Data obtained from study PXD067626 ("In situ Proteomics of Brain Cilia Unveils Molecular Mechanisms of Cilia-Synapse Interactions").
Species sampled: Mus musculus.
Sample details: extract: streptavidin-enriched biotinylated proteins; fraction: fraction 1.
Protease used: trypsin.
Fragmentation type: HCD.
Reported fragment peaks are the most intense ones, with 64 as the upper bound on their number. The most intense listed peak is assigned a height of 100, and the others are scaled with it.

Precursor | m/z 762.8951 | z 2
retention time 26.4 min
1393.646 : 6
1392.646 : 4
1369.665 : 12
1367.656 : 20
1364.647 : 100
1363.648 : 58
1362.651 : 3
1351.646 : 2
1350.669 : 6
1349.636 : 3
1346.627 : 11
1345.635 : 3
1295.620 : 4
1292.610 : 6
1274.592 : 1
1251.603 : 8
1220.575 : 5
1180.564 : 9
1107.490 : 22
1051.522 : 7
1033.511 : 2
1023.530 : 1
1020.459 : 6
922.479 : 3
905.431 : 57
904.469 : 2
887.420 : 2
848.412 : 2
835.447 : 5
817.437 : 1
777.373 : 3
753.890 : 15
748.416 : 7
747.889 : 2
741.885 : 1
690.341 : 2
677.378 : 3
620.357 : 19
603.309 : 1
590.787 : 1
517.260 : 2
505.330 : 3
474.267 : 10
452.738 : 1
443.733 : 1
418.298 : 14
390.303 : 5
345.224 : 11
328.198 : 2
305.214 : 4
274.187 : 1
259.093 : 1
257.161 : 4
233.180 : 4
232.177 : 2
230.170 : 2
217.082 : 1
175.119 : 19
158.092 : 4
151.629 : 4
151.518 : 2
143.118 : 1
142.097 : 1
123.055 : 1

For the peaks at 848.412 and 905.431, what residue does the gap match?
Here the gap is 57.019, a match for glycine (G) with its residue mass of 57.021.

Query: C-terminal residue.
The residue is arginine (R).

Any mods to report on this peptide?
Yes, report a TMTpro tag on the N-terminus.

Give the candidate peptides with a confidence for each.
[TMTpro]-LSDGASSEEAVR (0.99)

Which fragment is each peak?
- y1-NH3, 158.092
- y1, 175.119
- int. SE, 217.082
- y2-NH3, 257.161
- int. EE, 259.093
- y2, 274.187
- whole tag, 305.214
- y3-NH3, 328.198
- y3, 345.224
- a1, 390.303
- b1, 418.298
- y4, 474.267
- b2, 505.330
- y5, 603.309
- b3, 620.357
- b4, 677.378
- y6, 690.341
- b5, 748.416
- p-H2O++, 753.890
- y7, 777.373
- b6-H2O, 817.437
- b6, 835.447
- y8, 848.412
- y9-H2O, 887.420
- b7-H2O, 904.469
- y9, 905.431
- b7, 922.479
- y10, 1020.459
- a8, 1023.530
- b8-H2O, 1033.511
- b8, 1051.522
- y11, 1107.490
- b9, 1180.564
- b10, 1251.603
- b11, 1350.669

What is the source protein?
Superkiller complex protein 3 (Skic3, F8VPK0), residues 363 to 374; number of other genes with the same peptide: 1.

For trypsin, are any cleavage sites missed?
No, none.

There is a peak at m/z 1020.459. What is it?
At m/z 1020.459 the ion is y10, which denotes the last 10 residues (DGASSEEAVR), charge 1+.

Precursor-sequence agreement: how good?
By calculation the m/z is 762.8949, which means an error of +0.3 ppm.